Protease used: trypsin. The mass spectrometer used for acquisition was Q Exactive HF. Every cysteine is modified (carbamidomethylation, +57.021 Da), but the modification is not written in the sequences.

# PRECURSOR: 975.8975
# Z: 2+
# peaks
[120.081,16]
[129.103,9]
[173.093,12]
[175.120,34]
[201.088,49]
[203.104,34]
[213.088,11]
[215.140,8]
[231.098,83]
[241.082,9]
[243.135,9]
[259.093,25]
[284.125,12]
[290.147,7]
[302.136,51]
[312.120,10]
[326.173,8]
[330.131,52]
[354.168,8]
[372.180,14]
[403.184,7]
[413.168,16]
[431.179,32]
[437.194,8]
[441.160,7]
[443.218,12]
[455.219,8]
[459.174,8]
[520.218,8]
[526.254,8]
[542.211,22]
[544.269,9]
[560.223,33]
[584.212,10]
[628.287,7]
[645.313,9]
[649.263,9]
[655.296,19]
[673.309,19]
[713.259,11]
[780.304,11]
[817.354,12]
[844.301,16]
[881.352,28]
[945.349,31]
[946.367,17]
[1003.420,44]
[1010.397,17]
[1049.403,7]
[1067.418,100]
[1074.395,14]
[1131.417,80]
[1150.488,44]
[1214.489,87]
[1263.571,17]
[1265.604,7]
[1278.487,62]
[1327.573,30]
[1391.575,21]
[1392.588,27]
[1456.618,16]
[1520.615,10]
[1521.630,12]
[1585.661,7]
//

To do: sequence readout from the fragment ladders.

Neutral precursor mass: 1949.780 Da, from m/z 975.8975 at charge 2+.

Stepping through the y ions from the C-terminus, beginning from water plus a proton (19.018):
y1 175.120: +156.102 = R
y2 290.147: +115.027 = D
y ion 713.259: +423.112 = an unread stretch
y ion 844.301: +131.042 = M
y ion 945.349: +101.048 = T
y ion 1074.395: +129.046 = E
y ion 1131.417: +57.022 = G
y ion 1278.487: +147.070 = F
y ion 1391.575: +113.088 = L/I
y ion 1520.615: +129.040 = E
Intact peptide (MH+) less the final y ion: 430.17 = an unread stretch

In the b series, reading runs from the N-terminus and begins at a proton (1.007):
b2 231.098: +230.091 = perhaps E + T, or M + V (order unknown)
b3 302.136: +71.038 = A
b4 431.179: +129.043 = E
b5 560.223: +129.044 = E
b6 673.309: +113.086 = L/I

What the steps support is [230.091]AEELFGETM[423.112]DR; they leave the rest open. L stands for leucine or isoleucine, which have the same mass.

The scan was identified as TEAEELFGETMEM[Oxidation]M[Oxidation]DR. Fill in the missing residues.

230.091 Da is TE, whose residues add up to 230.090.
423.112 Da is EM[Oxidation]M[Oxidation], whose residues add up to 423.113.
Whole peptide: calculated 1949.769 Da, measured 1949.780.

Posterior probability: 95%
Assigned peaks:
mz,ion
175.120,y1
290.147,y2
713.259,y5
844.301,y6
945.349,y7
1074.395,y8
1131.417,y9
1278.487,y10
1391.575,y11
1520.615,y12
231.098,b2
302.136,b3
431.179,b4
560.223,b5
673.309,b6
520.218,y4-CH4SO
649.263,y5-CH4SO
780.304,y6-CH4SO
881.352,y7-CH4SO
1010.397,y8-CH4SO
1067.418,y9-CH4SO
1214.489,y10-CH4SO
1327.573,y11-CH4SO
1456.618,y12-CH4SO
1585.661,y13-CH4SO
213.088,b2-H2O
284.125,b3-H2O
413.168,b4-H2O
542.211,b5-H2O
655.296,b6-H2O
203.104,a2
403.184,a4
645.313,a6
173.093,internal EA-CO
201.088,internal EA
215.140,internal EL-CO
241.082,internal EE-H2O
243.135,internal EL
259.093,internal EE
312.120,internal EAE-H2O
330.131,internal EAE
354.168,internal EEL-H2O
372.180,internal EEL
443.218,internal AEEL
459.174,internal EAEE
120.081,immonium F
1392.588,y11 isotope
1521.630,y12 isotope